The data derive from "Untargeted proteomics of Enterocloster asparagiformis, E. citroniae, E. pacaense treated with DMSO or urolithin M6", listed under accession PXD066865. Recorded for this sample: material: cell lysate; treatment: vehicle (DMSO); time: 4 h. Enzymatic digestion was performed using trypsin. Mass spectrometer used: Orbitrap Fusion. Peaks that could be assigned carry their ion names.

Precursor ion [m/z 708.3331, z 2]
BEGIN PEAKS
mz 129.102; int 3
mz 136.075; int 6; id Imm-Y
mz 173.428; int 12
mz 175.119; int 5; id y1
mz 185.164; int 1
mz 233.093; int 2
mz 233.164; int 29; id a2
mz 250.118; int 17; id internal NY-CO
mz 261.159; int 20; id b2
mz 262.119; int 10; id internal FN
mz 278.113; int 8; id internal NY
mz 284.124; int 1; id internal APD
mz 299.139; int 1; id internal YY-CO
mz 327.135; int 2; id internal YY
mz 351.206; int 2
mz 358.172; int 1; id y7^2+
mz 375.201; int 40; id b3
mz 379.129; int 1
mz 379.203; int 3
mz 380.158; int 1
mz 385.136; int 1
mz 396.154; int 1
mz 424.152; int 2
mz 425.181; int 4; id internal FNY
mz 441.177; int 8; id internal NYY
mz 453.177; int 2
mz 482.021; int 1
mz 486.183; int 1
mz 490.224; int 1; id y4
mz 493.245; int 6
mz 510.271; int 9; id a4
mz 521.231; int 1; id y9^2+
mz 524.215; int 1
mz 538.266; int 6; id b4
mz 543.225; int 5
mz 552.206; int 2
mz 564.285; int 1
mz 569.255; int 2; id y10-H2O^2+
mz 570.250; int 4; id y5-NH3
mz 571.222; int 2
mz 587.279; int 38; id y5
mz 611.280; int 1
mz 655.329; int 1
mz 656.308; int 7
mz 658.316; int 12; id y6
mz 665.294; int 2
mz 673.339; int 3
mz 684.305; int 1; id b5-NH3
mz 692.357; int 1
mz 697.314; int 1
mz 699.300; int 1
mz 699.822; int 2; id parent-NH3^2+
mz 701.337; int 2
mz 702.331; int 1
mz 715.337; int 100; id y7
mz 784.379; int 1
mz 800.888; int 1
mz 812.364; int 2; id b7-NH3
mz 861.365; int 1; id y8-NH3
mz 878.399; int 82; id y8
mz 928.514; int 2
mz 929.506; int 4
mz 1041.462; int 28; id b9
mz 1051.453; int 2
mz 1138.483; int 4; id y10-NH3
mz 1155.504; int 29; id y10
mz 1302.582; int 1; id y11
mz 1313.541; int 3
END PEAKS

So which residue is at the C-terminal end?
Arginine (R).

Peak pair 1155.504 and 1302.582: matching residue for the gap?
Peak-to-peak difference 147.078; matches phenylalanine (F), residue mass 147.068.

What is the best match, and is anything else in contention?
LFNYYGAPDAER (prob. 99%)

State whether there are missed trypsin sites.
No missed cleavages.

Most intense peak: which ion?
Ion y7 is the peak at m/z 715.337: the last 7 residues (GAPDAER), charge 1+.